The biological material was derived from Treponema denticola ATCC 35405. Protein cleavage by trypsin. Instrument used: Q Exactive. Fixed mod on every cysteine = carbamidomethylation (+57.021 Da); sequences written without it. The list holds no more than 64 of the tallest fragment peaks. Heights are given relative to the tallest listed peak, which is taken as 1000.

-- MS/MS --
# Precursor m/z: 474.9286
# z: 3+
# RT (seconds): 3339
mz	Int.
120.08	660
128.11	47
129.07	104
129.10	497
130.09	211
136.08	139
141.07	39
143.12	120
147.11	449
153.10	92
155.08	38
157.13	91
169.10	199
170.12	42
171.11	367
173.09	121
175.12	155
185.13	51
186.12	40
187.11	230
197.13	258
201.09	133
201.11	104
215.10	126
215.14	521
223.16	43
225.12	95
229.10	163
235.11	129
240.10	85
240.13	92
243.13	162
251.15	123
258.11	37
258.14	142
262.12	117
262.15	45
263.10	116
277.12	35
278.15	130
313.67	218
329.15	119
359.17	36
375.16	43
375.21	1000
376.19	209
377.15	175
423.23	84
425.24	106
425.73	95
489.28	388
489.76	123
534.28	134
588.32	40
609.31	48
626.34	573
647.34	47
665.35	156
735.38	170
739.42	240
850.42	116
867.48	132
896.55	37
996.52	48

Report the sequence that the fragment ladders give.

The precursor ion at m/z 474.9286 carries charge 3+, so its neutral mass is 1421.764 Da.

Here is the y series, read from the C-terminus and starting from water plus a proton (19.018):
y1 175.12: +156.10 = R
y2 262.15: +87.03 = S
y3 376.19: +114.04 = N
y4 489.28: +113.09 = L/I
y5 626.34: +137.06 = H
y6 739.42: +113.08 = L/I
y7 867.48: +128.06 = Q
y8 996.52: +129.04 = E
From the last y ion to the whole peptide (MH+): 426.25 = a stretch that the mass alone does not identify

These steps get as far as (426.25 Da)EQLHLNSR, leaving the gaps open. Read L as L or I.

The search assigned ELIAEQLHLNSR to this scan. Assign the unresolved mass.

426.25 = ELIA (calculated 426.248)
The whole peptide comes to 1421.763 Da, against 1421.764 measured.

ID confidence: confident, 99%
Fragment matches:
175.12 y_1 +R
262.15 y_2 +S
376.19 y_3 +N
489.28 y_4 +L
626.34 y_5 +H
313.67 y_5^2
739.42 y_6 +L
867.48 y_7 +Q
996.52 y_8 +E
534.28 y_9^2 +A
243.13 b_2 +EL
359.17 y_3-NH3
609.31 y_5-NH3
425.24 y_7-H2O^2
425.73 y_7-NH3^2
489.76 y_8-H2O^2
225.12 b_2-H2O
215.14 a_2
329.15 int AEQ